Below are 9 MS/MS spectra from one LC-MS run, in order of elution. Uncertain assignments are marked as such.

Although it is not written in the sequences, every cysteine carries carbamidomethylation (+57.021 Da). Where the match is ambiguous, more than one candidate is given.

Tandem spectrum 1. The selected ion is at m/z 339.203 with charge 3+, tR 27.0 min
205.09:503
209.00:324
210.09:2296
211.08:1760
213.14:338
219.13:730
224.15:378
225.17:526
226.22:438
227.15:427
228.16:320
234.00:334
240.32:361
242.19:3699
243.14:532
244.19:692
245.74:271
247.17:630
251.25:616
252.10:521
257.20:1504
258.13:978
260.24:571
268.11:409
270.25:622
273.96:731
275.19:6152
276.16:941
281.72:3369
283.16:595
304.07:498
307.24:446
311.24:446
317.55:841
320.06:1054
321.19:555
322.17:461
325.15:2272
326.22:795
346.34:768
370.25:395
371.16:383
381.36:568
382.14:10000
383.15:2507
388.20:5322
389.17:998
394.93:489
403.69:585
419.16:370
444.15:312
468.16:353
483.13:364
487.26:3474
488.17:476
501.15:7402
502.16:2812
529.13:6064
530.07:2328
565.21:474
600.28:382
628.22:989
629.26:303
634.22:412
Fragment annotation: {"y2 +KK": 275.19, "y3 +I": 388.20, "y4 +V": 487.26, "y5²⁺ +F": 317.55, "b3 +QVD[Dehydrated]": 325.15, "b4 +G": 382.14, "b5 +F": 529.13, "b6 +V": 628.22, "y2-H2O": 257.20, "b2-H2O": 210.09, "b4 M+1": 383.15, "y3 M+1": 389.17, "y4 M+1": 488.17, "b5 M+1": 530.07, "b6 M+1": 629.26}
Peptide: QVD[Dehydrated]GFVIKK, 85%

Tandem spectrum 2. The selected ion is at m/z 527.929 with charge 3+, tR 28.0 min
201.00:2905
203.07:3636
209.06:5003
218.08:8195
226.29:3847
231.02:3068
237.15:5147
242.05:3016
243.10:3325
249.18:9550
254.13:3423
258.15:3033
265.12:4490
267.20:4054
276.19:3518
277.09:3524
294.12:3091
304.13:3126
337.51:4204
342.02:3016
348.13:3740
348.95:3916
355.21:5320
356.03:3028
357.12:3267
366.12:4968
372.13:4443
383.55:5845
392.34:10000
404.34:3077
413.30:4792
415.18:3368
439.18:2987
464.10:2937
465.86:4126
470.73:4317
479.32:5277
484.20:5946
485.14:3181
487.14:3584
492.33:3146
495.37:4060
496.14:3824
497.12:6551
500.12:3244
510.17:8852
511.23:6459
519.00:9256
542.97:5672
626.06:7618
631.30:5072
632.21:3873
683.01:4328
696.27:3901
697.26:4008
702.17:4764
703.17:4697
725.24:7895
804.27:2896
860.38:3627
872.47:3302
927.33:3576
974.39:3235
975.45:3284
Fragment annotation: {"y2 +AK": 218.08, "y3 +H": 355.21, "y4 +E": 484.20, "y5 +F": 631.30, "y6 +A": 702.17, "y8 +GT": 860.38, "y9 +N": 974.39, "b2 +TT": 203.07, "b3 +Y": 366.12, "y2-NH3": 201.00}
Peptide: TTYLQNGTAFEHAK picked at isotope +1, 75%; TTYLQN[Deamidated]GTAFEHAK, 20%

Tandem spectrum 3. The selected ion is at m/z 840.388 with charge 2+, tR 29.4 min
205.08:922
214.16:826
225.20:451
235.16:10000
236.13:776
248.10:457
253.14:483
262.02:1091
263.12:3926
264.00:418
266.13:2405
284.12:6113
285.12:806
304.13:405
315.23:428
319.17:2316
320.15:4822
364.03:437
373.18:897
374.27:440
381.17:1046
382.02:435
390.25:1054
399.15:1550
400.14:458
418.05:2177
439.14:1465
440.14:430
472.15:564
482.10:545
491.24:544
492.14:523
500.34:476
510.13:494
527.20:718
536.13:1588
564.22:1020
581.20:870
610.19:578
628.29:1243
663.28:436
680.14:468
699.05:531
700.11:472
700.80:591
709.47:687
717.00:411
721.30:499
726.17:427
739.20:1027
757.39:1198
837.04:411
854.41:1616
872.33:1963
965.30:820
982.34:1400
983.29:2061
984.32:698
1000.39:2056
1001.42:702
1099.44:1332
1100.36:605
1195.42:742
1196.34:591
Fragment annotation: {"y2 +HK": 284.12, "y3 +N[Deamidated]": 399.15, "y4 +Q": 527.20, "y5 +T": 628.29, "y6 +E": 757.39, "y7 +D": 872.33, "y8 +Q": 1000.39, "y9 +V": 1099.44, "y12²⁺ +GFN": 709.47, "b2 +YV": 263.12, "b3 +G": 320.15, "b5 +FN": 581.20, "y2-H2O": 266.13, "y3-H2O": 381.17, "y4-NH3": 510.13, "y5-H2O": 610.19, "y6-H2O": 739.20, "y7-H2O": 854.41, "y8-H2O": 982.34, "y8-NH3": 983.29, "y10-H2O": 1195.42, "b5-NH3": 564.22, "b6-NH3": 663.28, "a2": 235.16, "a4": 439.14, "y3 M+1": 400.14, "y8-NH3 M+1": 984.32, "y8 M+1": 1001.42, "y9 M+1": 1100.36, "y10-H2O M+1": 1196.34}
Peptide: YVGFNVQDETQN[Deamidated]HK, 98%

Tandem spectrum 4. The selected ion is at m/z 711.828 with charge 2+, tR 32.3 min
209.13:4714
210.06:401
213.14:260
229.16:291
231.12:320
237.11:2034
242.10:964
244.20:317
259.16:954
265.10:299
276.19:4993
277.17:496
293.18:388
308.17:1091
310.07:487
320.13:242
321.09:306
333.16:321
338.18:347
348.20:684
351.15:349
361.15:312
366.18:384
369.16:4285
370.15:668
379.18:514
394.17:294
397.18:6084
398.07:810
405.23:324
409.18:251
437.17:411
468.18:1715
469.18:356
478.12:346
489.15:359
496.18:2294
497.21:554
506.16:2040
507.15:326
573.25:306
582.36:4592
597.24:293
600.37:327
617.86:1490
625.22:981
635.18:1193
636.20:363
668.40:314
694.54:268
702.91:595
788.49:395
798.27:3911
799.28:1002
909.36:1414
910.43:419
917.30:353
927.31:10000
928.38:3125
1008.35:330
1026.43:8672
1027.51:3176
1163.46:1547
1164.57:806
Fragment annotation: {"y2 +TR": 276.19, "y3 +E": 405.23, "y4 +T": 506.16, "y5 +E": 635.18, "y6 +Y": 798.27, "y7 +E": 927.31, "y8 +V": 1026.43, "y9 +H": 1163.46, "y9²⁺": 582.36, "y10²⁺ +A": 617.86, "y11²⁺ +T": 668.40, "b4": 397.18, "b5 +V": 496.18, "b6 +E": 625.22, "b8 +YE": 917.30, "y2-NH3": 259.16, "y4-NH3": 489.15, "y7-H2O": 909.36, "y8-H2O": 1008.35, "b3-H2O": 242.10, "b4-H2O": 379.18, "b5-H2O": 478.12, "a4": 369.16, "a5": 468.18, "a6": 597.24, "parent-H2O²⁺": 702.91, "b4 M+1": 398.07, "b5 M+1": 497.21, "y4 M+1": 507.15, "y5 M+1": 636.20, "y6 M+1": 799.28, "y7-H2O M+1": 910.43, "y7 M+1": 928.38, "y8 M+1": 1027.51, "y9 M+1": 1164.57}
Peptide: STAHVEYETETR, 99%

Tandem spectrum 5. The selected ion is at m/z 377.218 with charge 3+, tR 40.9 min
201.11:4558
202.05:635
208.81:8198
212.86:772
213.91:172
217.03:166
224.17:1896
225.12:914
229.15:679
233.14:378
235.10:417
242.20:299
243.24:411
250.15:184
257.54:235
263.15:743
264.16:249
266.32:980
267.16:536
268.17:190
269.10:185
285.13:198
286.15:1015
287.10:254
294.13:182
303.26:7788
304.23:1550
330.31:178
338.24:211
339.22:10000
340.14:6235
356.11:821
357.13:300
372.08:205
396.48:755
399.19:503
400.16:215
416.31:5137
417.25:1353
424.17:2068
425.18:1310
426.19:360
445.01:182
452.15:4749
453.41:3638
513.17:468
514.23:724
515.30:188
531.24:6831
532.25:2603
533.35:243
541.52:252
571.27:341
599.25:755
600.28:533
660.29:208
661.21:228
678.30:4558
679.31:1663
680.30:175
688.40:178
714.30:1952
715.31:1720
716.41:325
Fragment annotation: {"y2 +KR": 303.26, "y3 +I": 416.31, "y3²⁺": 208.81, "y4 +D": 531.24, "y4²⁺": 266.32, "y5 +F": 678.30, "b2 +QI": 242.20, "b3 +D[Dehydrated]": 339.22, "b4 +I": 452.15, "b5 +F": 599.25, "b6 +D": 714.30, "y2-NH3": 286.15, "y3-NH3": 399.19, "y5-H2O": 660.29, "b2-H2O": 224.17, "y3 M+1": 417.25, "y4 M+1": 532.25, "y5 M+1": 679.31}
Peptide: QID[Dehydrated]IFDIKR, 85%

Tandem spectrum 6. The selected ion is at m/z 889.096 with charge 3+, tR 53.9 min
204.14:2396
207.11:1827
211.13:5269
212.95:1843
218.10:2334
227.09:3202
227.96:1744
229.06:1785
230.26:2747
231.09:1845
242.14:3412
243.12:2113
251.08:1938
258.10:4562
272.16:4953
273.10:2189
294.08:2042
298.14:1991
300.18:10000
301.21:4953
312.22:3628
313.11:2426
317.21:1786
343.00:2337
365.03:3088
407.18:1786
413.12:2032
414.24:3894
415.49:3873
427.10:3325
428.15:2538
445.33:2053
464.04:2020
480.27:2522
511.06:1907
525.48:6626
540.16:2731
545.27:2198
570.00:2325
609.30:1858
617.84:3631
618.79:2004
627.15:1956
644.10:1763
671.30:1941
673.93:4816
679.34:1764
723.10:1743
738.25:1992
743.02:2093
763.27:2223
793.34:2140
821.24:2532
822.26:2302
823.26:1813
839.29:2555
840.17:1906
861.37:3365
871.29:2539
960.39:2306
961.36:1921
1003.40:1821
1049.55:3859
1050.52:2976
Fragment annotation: {"y2 +GK": 204.14, "y3 +L": 317.21, "y4 +Y": 480.27, "y5 +E": 609.30, "y6 +E": 738.25, "y7 +T": 839.29, "y9 +PL": 1049.55, "y9²⁺": 525.48, "b3 +IGE": 300.18, "b7": 861.37, "a3": 272.16, "y9 M+1": 1050.52}
Peptide: IGEIRYEVFDDYDPLTEEYLGK picked at isotope +1, 99%

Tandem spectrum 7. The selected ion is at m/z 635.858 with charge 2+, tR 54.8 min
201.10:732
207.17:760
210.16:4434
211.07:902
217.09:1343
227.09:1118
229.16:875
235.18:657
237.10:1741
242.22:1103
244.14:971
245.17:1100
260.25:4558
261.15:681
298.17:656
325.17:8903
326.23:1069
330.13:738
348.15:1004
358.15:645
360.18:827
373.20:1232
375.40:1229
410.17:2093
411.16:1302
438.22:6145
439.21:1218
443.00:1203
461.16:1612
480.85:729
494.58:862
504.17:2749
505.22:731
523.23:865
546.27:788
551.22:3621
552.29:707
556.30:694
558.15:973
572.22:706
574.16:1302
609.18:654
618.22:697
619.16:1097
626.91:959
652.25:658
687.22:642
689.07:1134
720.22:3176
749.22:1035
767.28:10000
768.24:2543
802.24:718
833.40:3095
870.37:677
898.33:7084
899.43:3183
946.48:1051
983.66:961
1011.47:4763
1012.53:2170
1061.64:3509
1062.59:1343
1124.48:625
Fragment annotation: {"y2 +IK": 260.25, "y3 +L": 373.20, "y4 +M": 504.17, "y5 +D": 619.16, "y6 +T": 720.22, "y7 +I": 833.40, "y8 +I": 946.48, "y10²⁺ +VD[Dehydrated]": 572.22, "b3 +QVD[Dehydrated]": 325.17, "b4 +I": 438.22, "b5 +I": 551.22, "b6 +T": 652.25, "b7 +D": 767.28, "b8 +M": 898.33, "b9 +L": 1011.47, "b10 +I": 1124.48, "b7-H2O": 749.22, "a4": 410.17, "a5": 523.23, "a8": 870.37, "parent-H2O²⁺": 626.91, "b4 M+1": 439.21, "y4 M+1": 505.22, "b5 M+1": 552.29, "b7 M+1": 768.24, "b8 M+1": 899.43, "b9 M+1": 1012.53}
Peptide: QVD[Dehydrated]IITDMLIK, 75%

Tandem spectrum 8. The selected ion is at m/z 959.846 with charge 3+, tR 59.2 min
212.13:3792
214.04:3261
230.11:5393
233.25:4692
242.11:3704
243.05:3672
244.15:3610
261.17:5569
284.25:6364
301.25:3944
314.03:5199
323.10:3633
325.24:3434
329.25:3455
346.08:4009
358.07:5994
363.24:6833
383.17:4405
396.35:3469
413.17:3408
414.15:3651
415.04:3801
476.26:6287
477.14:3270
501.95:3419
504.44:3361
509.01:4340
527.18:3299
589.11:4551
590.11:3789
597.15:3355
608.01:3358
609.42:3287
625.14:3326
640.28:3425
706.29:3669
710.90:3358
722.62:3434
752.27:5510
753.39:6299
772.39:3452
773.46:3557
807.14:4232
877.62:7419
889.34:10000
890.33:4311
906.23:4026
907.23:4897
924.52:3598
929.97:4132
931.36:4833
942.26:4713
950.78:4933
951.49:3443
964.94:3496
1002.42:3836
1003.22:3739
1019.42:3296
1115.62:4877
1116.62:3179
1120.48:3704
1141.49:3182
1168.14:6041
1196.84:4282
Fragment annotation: {"y3 +SEK": 363.24, "y4 +L": 476.26, "y6 +YL": 752.27, "y7 +H": 889.34, "y8 +L": 1002.42, "y9 +L": 1115.62, "b2 +ND": 230.11, "b3 +Q": 358.07, "b4 +G": 415.04, "b6 +KY": 706.29, "b8 +TV": 906.23, "b9 +L": 1019.42, "b10 +T": 1120.48, "y7 M+1": 890.33, "y9 M+1": 1116.62}
Peptide: NDQGKYTVLTGNQTGALLLHYLLSEK picked at isotope +1, 70%; NDQGKYTVLTGN[Deamidated]QTGALLLHYLLSEK, 20%; NDQGKYTVLTGNQ[Deamidated]TGALLLHYLLSEK, 10%

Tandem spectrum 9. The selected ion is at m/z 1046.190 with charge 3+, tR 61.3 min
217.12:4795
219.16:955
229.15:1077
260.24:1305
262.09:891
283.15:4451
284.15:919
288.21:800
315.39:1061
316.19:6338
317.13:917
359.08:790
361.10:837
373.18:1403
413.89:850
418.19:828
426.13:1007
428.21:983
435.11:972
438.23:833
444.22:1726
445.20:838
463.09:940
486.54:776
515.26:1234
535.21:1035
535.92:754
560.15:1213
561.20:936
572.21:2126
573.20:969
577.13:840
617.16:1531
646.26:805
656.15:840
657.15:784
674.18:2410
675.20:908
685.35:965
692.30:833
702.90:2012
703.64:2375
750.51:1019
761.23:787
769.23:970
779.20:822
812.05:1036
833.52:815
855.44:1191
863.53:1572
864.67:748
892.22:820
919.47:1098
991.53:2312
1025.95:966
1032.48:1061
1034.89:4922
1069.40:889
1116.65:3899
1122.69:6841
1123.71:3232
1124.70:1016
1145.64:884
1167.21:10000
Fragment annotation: {"y9²⁺": 486.54, "y10 +P": 1069.40, "y16²⁺": 863.53, "b2 +LD": 229.15, "y7-NH3": 761.23, "b4-H2O or y8²⁺": 438.23}
Peptide: LDLNGAELTPIDGTPPDLFSPPPGCPFAAR picked at isotope +1, 40%

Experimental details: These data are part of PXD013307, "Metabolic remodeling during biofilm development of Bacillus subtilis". Species sampled: Bacillus subtilis subsp. subtilis NCIB 3610 = ATCC 6051 = DSM 10. Experimental condition: strain: NCIB 3610; material: pellicle biofilm cells; time: 32 h. enzyme=trypsin. Fragment ions were generated by HCD. MS2 resolution: low (0.5 m/z tolerance).